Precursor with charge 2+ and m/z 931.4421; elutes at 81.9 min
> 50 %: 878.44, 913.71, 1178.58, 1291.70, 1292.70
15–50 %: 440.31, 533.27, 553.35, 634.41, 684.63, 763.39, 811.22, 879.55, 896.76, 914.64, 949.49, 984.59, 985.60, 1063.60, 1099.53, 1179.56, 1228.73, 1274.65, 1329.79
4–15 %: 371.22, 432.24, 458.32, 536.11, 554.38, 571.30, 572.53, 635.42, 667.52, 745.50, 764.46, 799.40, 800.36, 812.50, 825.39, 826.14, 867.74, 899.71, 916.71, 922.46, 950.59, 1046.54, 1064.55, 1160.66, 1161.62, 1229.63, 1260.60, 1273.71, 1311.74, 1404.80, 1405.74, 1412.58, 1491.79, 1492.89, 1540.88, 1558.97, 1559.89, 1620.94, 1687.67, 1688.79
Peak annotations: 432.24: y_3; 533.27: y_4; 634.41: y_5; 763.39: y_6; 878.44: y_7; 949.49: y_8; 1063.60: y_9; 1178.58: y_10; 1291.70: y_11; 1404.80: y_12; 1491.79: y_13; 1620.94: y_14; 811.22: y_14(2+); 867.74: y_15(2+); 371.22: b_3; 458.32: b_4; 571.30: b_5; 684.63: b_6; 799.40: b_7; 913.71: b_8; 984.59: b_9; 1099.53: b_10; 1228.73: b_11; 1329.79: b_12; 1558.97: b_14; 1687.67: b_15; 745.50: y_6-H2O; 1046.54: y_9-NH3; 1160.66: y_10-H2O; 1273.71: y_11-H2O; 1274.65: y_11-NH3; 440.31: b_4-H2O; 553.35: b_5-H2O; 667.52: b_6-NH3; 1311.74: b_12-H2O; 1540.88: b_14-H2O; 922.46: precursor-H2O(2+); 554.38: b_5-H2O M+1; 635.42: y_5 M+1; 764.46: y_6 M+1; 879.55: y_7 M+1; 914.64: b_8 M+1; 950.59: y_8 M+1; 985.60: b_9 M+1; 1064.55: y_9 M+1; 1161.62: y_10-H2O M+1; 1179.56: y_10 M+1; 1229.63: b_11 M+1; 1292.70: y_11 M+1; 1405.74: y_12 M+1; 1492.89: y_13 M+1; 1559.89: b_14 M+1; 1688.79: b_15 M+1
Candidates, best first:
* [+57.0215]-ALESIIDNADETTQER, high
Mods: carbamidomethylation on the N-terminus
Elemental formula: C75H124N22O33
Calculated monoisotopic mass: 1860.8701 Da
Share of listed intensity explained: 92%
From protein: 3-hydroxy-3-methylglutaryl coenzyme A synthase (mvaS, A0A0H3KAI2)
Residues: 243-258
Organism: Staphylococcus aureus

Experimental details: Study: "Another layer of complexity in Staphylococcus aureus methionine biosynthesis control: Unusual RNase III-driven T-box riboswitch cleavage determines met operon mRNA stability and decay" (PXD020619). Source organism: Staphylococcus aureus subsp. aureus str. Newman. Conditions of this sample: strain: Newman; material: cells; medium: chemically defined medium without methionine; treatment: methionine addition after methionine deprivation; dose: 10 mM methionine; time: 60 min after methionine addition; method: Orbitrap Elite, label-free. The proteins underwent trypsin digestion. Peptides were fragmented with CID. Low-resolution MS/MS; allow 0.5 m/z on fragment masses.